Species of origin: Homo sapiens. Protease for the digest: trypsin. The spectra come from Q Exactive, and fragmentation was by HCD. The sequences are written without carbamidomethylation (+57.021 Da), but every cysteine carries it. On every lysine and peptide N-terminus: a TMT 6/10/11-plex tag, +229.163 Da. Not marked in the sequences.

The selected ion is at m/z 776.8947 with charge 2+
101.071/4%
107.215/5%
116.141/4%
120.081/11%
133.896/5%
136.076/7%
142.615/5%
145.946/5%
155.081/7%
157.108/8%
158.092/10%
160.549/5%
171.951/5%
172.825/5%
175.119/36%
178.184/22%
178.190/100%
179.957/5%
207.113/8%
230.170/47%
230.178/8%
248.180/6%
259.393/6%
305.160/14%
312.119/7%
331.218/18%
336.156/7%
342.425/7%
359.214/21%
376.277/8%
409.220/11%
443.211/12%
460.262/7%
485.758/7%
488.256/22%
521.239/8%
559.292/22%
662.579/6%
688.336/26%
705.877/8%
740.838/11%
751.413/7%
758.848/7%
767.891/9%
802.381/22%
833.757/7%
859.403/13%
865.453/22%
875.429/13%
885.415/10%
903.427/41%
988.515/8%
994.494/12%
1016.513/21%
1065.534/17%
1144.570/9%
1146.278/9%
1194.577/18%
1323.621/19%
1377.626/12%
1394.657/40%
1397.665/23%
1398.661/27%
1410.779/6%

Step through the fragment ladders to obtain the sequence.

Since the precursor at m/z 776.8947 has charge 2+, its neutral mass is 1551.775 Da.

The y series goes from the C-terminus, and its starting value is water plus a proton (19.018):
y1 175.119: +156.101 = R
y3 409.220: +234.101 = tentatively A + Y, or F + S, or H + P, order unknown
y(n) 751.413: +342.193 = tentatively R + W, order unknown
y(n) 865.453: +114.040 = N
y(n) 994.494: +129.041 = E
y(n) 1065.534: +71.040 = A
y(n) 1194.577: +129.043 = E
From the final y ion to the whole peptide (MH+): 358.21 = E with the terminal +229.16

b series, read from the N-terminus, beginning at a proton (1.007):
b1 359.214: +358.207 = E with the terminal +229.16
b2 488.256: +129.042 = E
b3 559.292: +71.036 = A
b4 688.336: +129.044 = E
b5 802.381: +114.045 = N
b6 903.427: +101.046 = T
b7 1016.513: +113.086 = L/I
b8 1144.570: +128.057 = Q
From the end of the b ladder to the whole peptide (MH+, less water): 390.20 = residues not identified by this step

The steps fix EEAENTLQ[gap 234.101]R, where a mass stands for residues that they leave open. L stands for leucine or isoleucine, which have the same mass.

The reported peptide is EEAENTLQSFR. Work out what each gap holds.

SF weighs 234.100, for the gap of 234.101.
Calculated mass 1551.773 Da; observed 1551.775 Da.

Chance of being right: 99%
Identified fragments:
m/z 230.170: whole tag
m/z 903.427: b6
m/z 175.119: y1
m/z 688.336: b4
m/z 865.453: y7
m/z 488.256: b2
m/z 559.292: b3
m/z 802.381: b5
m/z 1016.513: b7
m/z 359.214: b1
m/z 1194.577: y10
m/z 331.218: a1
m/z 1065.534: y9
m/z 305.160: y2-NH3
m/z 875.429: a6
m/z 994.494: y8
m/z 120.081: Imm-F
m/z 409.220: y3
m/z 158.092: y1-NH3
m/z 885.415: b6-H2O
m/z 1144.570: b8
m/z 767.891: prec-H2O 2+
m/z 988.515: a7
m/z 157.108: y1-H2O
m/z 460.262: a2
m/z 751.413: y6
m/z 101.071: Imm-Q